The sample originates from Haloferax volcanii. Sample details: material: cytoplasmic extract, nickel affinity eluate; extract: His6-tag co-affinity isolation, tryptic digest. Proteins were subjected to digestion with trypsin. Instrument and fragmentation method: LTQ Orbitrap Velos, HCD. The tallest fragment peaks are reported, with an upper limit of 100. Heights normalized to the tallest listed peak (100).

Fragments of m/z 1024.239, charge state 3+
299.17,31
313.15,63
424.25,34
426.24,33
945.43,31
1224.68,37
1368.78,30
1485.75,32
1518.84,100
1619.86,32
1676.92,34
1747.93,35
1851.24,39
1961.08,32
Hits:
1. GTTAILGVAAGVVAAAAGTPVVVHSGDRVPTQK: 60%
Fragment assignments: internal GVAA at 299.17; b4-H2O at 313.15; b5-H2O at 426.24; y14 at 1518.84; y15 at 1619.86; y16 at 1676.92; y17 at 1747.93; y20 at 1961.08